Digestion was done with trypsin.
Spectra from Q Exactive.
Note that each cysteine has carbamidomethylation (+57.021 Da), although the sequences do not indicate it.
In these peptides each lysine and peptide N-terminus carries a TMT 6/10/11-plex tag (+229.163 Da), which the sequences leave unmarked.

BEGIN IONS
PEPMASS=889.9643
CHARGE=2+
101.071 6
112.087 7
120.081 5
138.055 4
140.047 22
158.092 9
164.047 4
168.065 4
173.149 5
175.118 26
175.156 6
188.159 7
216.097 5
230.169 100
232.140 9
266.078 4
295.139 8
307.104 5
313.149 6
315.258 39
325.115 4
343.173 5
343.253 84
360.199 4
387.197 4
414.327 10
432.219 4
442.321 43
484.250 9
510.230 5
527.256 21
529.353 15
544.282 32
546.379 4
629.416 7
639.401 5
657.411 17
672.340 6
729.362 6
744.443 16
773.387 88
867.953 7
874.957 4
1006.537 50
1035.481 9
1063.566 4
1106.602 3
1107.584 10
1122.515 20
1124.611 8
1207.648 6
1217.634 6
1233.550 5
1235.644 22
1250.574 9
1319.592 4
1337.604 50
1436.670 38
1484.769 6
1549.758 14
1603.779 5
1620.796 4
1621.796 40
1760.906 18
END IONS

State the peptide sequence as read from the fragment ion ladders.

Neutral precursor mass: 1777.914 Da, from m/z 889.9643 at charge 2+.

With water plus a proton (19.018) as the starting point, the y ladder from the C-terminus reads:
y1 175.118: +156.100 = R
y2 232.140: +57.022 = G
y3 360.199: +128.059 = Q
y5 544.282: +184.083 = perhaps P + S (order unknown)
y6 672.340: +128.058 = Q
y7 773.387: +101.047 = T
y9 1035.481: +262.094 = perhaps D + F, or M + M (order unknown)
y10 1122.515: +87.034 = S
y11 1250.574: +128.059 = Q
y12 1337.604: +87.030 = S
y13 1436.670: +99.066 = V
Last y ion to whole peptide (MH+): 342.25 = L/I with the terminal +229.16

Stepping through the b ions from the N-terminus, beginning from a proton (1.007):
b1 343.253: +342.246 = L/I with the terminal +229.16
b2 442.321: +99.068 = V
b3 529.353: +87.032 = S
b4 657.411: +128.058 = Q
b5 744.443: +87.032 = S
b7 1006.537: +262.094 = perhaps D + F, or M + M (order unknown)
b8 1107.584: +101.047 = T
b9 1235.644: +128.060 = Q

So far the sequence reads LVSQS[262.094 Da]TQ[184.083 Da]QGR, with masses in place of the unread parts. Any L could be I.

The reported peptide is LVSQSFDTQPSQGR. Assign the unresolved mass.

262.094: FD, 262.095 by calculation
184.083: PS, 184.085 by calculation
Calculated mass 1777.916 Da; observed 1777.914 Da.

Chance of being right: 99%
Assignments: 230.17: whole tag; 773.39: y7; 343.25: b1; 1006.54: b7; 1337.60: y12; 442.32: b2; 315.26: a1; 1436.67: y13; 544.28: y5; 175.12: y1; 1235.64: b9; 527.26: y5-NH3; 1122.52: y10; 657.41: b4; 744.44: b5; 529.35: b3; 414.33: a2; 1107.58: b8; 232.14: y2; 158.09: y1-NH3; 1250.57: y11; 1035.48: y9; 295.14: int QPS-H2O; 629.42: a4; 112.09: immonium R-NH3; 313.15: int QPS; 1207.65: a9; 101.07: immonium Q; 1217.63: b9-H2O; 672.34: y6; 639.40: b4-H2O; 216.10: int SQ; 343.17: y3-NH3; 120.08: immonium F; 1233.55: y11-NH3; 1319.59: y12-H2O; 360.20: y3; 387.20: y7^2